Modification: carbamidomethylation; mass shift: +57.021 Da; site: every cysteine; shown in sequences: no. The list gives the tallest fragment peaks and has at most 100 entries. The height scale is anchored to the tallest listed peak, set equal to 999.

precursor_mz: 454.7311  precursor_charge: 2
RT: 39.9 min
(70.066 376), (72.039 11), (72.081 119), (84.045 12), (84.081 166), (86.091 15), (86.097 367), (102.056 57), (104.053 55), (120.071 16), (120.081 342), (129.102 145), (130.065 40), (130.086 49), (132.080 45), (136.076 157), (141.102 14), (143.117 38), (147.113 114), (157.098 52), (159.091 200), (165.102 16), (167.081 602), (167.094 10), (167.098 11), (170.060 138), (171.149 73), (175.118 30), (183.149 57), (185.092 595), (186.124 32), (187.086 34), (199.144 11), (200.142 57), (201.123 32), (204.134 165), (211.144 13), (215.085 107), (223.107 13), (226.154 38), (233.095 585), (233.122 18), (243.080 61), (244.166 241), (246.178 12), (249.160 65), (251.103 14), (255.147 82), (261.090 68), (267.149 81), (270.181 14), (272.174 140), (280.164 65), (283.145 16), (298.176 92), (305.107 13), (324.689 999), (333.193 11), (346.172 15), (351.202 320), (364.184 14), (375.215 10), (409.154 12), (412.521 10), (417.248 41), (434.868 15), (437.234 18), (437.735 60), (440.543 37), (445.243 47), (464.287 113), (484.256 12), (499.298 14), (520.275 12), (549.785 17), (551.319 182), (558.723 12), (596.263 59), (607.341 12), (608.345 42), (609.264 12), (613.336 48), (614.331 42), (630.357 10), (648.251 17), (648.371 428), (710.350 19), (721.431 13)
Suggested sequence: EMPSIFGK
How sure: 0.99
Alternative assignments: none close
Formula: C41H65N9O12S | Monoisotopic mass: 907.4473 Da | Error: +0.3 ppm | Backbone bonds with an ion: 6 of 7 | From protein: Achaete scute target 1 (PSYICH_LOCUS4680, A0A9P0CJ58) | Neutral mass: 907.448 Da | Stretches of unproven order: E1-M2
Fragment assignments:
immonium P: 70.066
immonium E-H2O: 84.045
immonium K-NH3: 84.081
immonium L/I: 86.097
a1: 102.056
immonium M: 104.053
immonium F: 120.081
y1-H2O: 129.102
y1-NH3: 130.086
y1: 147.113
int PS-CO: 157.098
int PS-H2O: 167.081
int PS: 185.092
y2-H2O: 186.124
int SI: 201.123
y2: 204.134
a2: 233.095
b2-H2O: 243.080
b2: 261.090
int PSI-H2O: 280.164
int PSI: 298.176
y6²⁺: 324.689
y3-H2O: 333.193
y3: 351.202
int PSIF: 445.243
y4: 464.287
y5: 551.319
y6-H2O: 630.357
y6: 648.371

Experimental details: Organism(s): Psylliodes chrysocephalus. Sample details: material: whole body, adult females (pool of 4). Protease for the digest: trypsin. The instrument was Q Exactive, and the fragmentation method was HCD.